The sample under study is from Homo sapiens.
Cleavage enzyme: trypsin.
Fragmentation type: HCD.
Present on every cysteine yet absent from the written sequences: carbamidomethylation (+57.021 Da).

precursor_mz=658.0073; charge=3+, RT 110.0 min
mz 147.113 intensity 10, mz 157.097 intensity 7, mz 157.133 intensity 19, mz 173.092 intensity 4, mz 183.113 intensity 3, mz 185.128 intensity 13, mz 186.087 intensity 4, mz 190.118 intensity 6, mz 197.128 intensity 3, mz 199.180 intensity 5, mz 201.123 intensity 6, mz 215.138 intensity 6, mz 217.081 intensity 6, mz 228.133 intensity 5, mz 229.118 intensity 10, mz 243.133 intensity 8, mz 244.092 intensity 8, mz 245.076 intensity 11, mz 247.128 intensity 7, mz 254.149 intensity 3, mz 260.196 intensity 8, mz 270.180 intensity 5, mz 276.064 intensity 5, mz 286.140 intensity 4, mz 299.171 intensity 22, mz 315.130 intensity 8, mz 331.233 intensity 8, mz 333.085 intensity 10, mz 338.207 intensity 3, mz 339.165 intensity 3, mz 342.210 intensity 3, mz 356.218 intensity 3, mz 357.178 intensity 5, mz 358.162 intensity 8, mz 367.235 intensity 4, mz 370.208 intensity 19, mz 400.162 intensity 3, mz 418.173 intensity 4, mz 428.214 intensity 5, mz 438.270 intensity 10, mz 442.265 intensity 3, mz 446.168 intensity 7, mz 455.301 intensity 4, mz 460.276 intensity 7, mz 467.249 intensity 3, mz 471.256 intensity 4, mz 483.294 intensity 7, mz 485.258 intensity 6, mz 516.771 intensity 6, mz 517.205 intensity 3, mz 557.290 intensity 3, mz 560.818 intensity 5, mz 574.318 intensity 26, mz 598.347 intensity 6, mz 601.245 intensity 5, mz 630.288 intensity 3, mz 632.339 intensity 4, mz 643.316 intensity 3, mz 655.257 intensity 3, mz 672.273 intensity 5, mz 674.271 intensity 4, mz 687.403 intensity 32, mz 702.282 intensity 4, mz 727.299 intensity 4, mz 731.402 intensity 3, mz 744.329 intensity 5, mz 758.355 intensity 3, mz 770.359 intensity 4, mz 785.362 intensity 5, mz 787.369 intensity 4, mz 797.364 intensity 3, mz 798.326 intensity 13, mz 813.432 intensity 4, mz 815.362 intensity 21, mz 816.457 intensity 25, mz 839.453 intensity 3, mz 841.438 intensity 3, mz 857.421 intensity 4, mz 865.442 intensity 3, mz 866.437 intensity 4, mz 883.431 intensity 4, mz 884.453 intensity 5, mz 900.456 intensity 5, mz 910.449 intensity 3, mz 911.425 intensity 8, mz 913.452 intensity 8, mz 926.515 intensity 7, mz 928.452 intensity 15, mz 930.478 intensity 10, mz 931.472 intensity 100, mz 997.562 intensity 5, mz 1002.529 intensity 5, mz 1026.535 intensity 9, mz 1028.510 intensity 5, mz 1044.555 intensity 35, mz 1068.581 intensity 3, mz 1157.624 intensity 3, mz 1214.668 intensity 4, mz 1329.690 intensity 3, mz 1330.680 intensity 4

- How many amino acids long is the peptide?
  Its length is 18 residues.

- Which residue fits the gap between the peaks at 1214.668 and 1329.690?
  A gap of 115.022 fits aspartate (D), residue mass 115.027.

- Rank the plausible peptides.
  #1 ALNALCDGLIDELNQ(+0.98)ALK [0.95]

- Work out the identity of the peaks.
  y1 147.113
y2 260.196
y3 331.233
y4 460.276
y5 574.318
y6 687.403
y8 931.472
y9 1044.555
y11 1214.668
y12 1329.690
b2 185.128
b3 299.171
b4 370.208
b5 483.294
b6 643.316
b7 758.355
b8 815.362
b9 928.452
y4-H2O 442.265
y5-NH3 557.290
y8-H2O 913.452
y9-H2O 1026.535
b8-H2O 797.364
b9-H2O 910.449
b9-NH3 911.425
a2 157.133
a5 455.301
a9 900.456
internal-NA 186.087
internal-ID-CO 201.123
internal-EL-CO 215.138
internal-DE-CO 217.081
internal-LN 228.133
internal-ID 229.118
internal-EL 243.133
internal-NQ(+0.98) 244.092
internal-DE 245.076
internal-CD 276.064
internal-DGL 286.140
internal-NQ(+0.98)A 315.130
internal-CDG 333.085
internal-ELN-H2O 339.165
internal-ELN 357.178
internal-IDE 358.162
internal-LNQ(+0.98)A 428.214
internal-LCDG 446.168

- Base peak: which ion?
  The identity of the m/z 931.472 peak is y8: the last 8 residues (DELNQALK), charge 1+.